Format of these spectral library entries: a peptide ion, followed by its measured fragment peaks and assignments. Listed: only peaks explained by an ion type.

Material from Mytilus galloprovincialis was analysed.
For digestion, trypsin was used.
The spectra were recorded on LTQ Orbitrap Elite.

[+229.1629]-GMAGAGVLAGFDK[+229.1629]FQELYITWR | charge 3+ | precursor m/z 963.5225
{120.081, 15} = imm F
{136.075, 17} = imm Y
{175.118, 48} = y1
{230.170, 100} = intact tag
{287.192, 25} = b1
{344.171, 13} = y2-NH3
{361.197, 10} = y2
{390.237, 33} = a2
{418.232, 28} = b2
{462.244, 20} = y3
{489.269, 19} = b3
{546.290, 22} = b4
{575.329, 15} = y4
{589.332, 12} = a5
{617.330, 30} = b5
{674.349, 83} = b6
{738.395, 18} = y5
{745.420, 41} = a7
{773.416, 96} = b7
{851.475, 35} = y6
{886.499, 48} = b8
{957.543, 34} = b9
{980.515, 22} = y7
{1014.557, 13} = b10
{1108.579, 30} = y8
{1255.646, 45} = y9
{1276.656, 27} = b12
{1612.891, 12} = y10
Confidence: high

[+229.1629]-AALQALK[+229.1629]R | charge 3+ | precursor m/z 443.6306
{175.119, 50} = y1
{230.170, 100} = intact tag
{273.213, 9} = a1
{301.207, 21} = b1
{372.244, 55} = b2
{485.328, 47} = b3
{515.350, 27} = y2-NH3
{613.387, 39} = b4
{628.434, 24} = y3-NH3
{684.422, 27} = b5
{699.471, 22} = y4-NH3
{716.499, 8} = y4
{797.505, 8} = b6
{827.529, 19} = y5-NH3
{844.552, 8} = y5
{1028.674, 8} = y7
Confidence: high

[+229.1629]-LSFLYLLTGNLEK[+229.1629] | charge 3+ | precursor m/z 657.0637
{136.076, 40} = imm Y
{230.171, 27} = intact tag
{376.277, 33} = y1
{505.319, 45} = y2
{577.357, 38} = b3
{690.437, 96} = b4
{732.440, 18} = y4
{825.507, 21} = a5
{853.498, 100} = b5
{966.586, 47} = b6
Confidence: high

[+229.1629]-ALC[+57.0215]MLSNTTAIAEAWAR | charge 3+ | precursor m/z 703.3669
{175.119, 21} = y1
{574.322, 100} = b3
{632.312, 27} = y5
{677.370, 22} = a4
{705.361, 96} = b4
{816.436, 55} = y7
{818.443, 50} = b5
{887.468, 62} = y8
{988.523, 64} = y9
Confidence: high